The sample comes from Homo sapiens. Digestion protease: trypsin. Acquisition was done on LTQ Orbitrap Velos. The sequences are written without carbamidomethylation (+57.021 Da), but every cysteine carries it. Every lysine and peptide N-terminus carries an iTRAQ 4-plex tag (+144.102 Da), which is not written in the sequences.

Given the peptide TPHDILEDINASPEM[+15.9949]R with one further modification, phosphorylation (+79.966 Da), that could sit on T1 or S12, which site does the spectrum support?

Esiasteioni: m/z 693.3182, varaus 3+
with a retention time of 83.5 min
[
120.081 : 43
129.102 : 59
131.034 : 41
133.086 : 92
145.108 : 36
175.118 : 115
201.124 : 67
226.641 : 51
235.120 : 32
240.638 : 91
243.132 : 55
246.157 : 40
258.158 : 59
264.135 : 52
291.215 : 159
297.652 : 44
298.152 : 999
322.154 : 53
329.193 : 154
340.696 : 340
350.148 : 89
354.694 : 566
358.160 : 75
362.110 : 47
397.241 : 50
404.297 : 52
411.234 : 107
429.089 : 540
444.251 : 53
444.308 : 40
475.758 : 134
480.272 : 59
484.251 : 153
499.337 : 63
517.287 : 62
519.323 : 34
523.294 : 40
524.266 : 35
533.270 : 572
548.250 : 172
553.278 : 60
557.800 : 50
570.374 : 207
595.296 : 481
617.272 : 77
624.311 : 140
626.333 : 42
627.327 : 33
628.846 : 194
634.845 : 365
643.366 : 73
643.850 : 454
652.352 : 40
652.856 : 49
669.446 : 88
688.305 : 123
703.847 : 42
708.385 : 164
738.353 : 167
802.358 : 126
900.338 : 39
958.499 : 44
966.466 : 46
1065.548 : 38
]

The modified residue is S12: TPHDILEDINAS[+79.9663]PEM[+15.9949]R. Compatible with b4 2+ at 298.152, b5 2+ at 354.694 and b8 2+ at 533.270: S12. Not compatible: T1.

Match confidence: 0.99
Peak assignments: 298.152 is b4 2+, 533.270 is b8 2+, 354.694 is b5 2+, 595.296 is b4, 548.250 is y4, 708.385 is b5, 484.251 is y4-CH4SO, 475.758 is b7 2+, 802.358 is y7-H3PO4, 688.305 is y6-H3PO4, 175.118 is y1, 411.234 is b6 2+, 240.638 is b3 2+, 350.148 is int PHD, 617.272 is y5-H3PO4, 358.160 is int LED, 480.272 is b3, 258.158 is y2-CH4SO, 243.132 is int LE, 322.154 is y2, 246.157 is b1, 900.338 is y7, 1065.548 is b8, 145.108 is cleaved tag, 524.266 is b8-H2O 2+, 235.120 is int PH